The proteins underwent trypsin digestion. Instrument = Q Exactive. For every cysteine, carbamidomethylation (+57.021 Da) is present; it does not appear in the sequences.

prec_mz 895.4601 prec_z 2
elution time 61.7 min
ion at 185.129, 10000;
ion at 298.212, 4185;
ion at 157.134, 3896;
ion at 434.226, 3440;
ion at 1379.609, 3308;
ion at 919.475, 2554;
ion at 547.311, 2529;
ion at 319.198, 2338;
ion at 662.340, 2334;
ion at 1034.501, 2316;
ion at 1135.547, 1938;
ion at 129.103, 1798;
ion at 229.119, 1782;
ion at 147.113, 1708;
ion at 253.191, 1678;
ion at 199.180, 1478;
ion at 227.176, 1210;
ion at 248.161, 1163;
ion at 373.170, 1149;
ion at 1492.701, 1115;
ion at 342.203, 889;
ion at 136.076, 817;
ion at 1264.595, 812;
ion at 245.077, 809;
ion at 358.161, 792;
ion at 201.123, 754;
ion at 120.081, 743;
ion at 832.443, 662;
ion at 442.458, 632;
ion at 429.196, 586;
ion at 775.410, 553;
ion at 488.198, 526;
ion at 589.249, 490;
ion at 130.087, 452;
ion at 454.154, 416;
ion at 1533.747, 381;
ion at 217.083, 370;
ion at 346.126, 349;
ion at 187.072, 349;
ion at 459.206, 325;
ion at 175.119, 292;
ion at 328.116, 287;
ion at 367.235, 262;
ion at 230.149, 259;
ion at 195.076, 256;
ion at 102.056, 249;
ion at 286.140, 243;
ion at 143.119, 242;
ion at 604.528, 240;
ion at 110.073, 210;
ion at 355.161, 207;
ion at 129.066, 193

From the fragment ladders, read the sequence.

With m/z 895.4601 and charge 2+, the precursor has a neutral mass of 1788.906 Da.

y series read C-terminus first; origin at water plus a proton (19.018):
y1 147.113: +128.095 = K
y2 248.161: +101.048 = T
y3 319.198: +71.037 = A
y4 434.226: +115.028 = D
y5 547.311: +113.085 = L/I
y6 662.340: +115.029 = D
y8 832.443: +170.103 = maybe A + V, or G + L/I; order not shown
y9 919.475: +87.032 = S
y10 1034.501: +115.026 = D
y11 1135.547: +101.046 = T
y12 1264.595: +129.048 = E
y13 1379.609: +115.014 = D
y14 1492.701: +113.092 = L/I
Spacing between the final y ion and MH+: 297.21 = an unresolved gap

With a proton (1.007) as the starting point, the b ladder from the N-terminus reads:
b2 185.129: +184.122 = maybe A + L/I; order not shown
b3 298.212: +113.083 = L/I

Partial sequence: <184.122>LLDETDS<170.103>DLDATK. Any L could be I.

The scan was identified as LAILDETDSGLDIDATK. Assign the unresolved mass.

- LA: calculated 184.121, observed 184.122
- GL: calculated 170.106, observed 170.103
Its calculated mass is 1788.899 Da, and the precursor gives 1788.906.

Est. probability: 99%
Annotated peaks: 185.129 -> b2; 298.212 -> b3; 157.134 -> a2; 434.226 -> y4; 1379.609 -> y13; 919.475 -> y9; 547.311 -> y5; 319.198 -> y3; 662.340 -> y6; 1034.501 -> y10; 1135.547 -> y11; 129.103 -> y1-H2O; 229.119 -> int LD; 147.113 -> y1; 199.180 -> int IL-CO; 227.176 -> int IL; 248.161 -> y2; 373.170 -> int DSGL; 1492.701 -> y14; 342.203 -> int ILD; 1264.595 -> y12; 245.077 -> int DE; 358.161 -> int LDE; 201.123 -> int LD-CO; 832.443 -> y8; 130.087 -> y1-NH3; 217.083 -> int TD; 346.126 -> int DET; 187.072 -> int DA; 459.206 -> int LDET; 328.116 -> int DET-H2O; 230.149 -> y2-H2O; 102.056 -> E immonium; 286.140 -> int GLD